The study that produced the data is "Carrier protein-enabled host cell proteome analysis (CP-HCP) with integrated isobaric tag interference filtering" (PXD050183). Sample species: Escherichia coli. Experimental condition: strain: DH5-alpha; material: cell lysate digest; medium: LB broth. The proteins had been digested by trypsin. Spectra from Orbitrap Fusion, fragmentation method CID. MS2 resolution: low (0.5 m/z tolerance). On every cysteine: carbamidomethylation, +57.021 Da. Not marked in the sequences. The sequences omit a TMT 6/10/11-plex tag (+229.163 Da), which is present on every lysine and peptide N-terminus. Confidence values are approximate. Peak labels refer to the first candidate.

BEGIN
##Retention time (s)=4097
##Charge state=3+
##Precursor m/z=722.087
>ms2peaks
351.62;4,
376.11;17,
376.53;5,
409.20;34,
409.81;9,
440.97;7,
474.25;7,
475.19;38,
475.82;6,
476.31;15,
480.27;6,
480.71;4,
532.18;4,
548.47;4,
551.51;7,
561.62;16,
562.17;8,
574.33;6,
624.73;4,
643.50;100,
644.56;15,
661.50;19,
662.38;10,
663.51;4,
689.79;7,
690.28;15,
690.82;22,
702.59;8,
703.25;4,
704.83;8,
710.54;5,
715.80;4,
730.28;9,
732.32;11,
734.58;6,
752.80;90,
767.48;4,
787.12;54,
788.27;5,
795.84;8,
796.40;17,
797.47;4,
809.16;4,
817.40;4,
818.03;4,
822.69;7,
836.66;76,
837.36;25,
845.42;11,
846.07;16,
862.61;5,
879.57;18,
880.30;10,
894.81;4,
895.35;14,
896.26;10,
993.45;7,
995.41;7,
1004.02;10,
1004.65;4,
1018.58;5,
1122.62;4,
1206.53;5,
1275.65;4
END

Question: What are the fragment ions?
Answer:
376.11	y(1)+
475.19	y(2)+
574.33	y(3)+
661.50	y(4)+
732.32	y(5)+
351.62	b(2)++
817.40	b(3)+
409.20	b(3)++
480.27	b(5)++
1122.62	b(6)+
561.62	b(6)++
643.50	b(7)++
752.80	b(9)++
796.40	b(10)++
845.42	b(11)++
895.35	b(12)++
662.38	y(4)+ isotope

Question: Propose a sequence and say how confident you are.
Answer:
  KDDAAYYFASVVK: 99%

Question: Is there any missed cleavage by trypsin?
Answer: Yes, 1: after K1.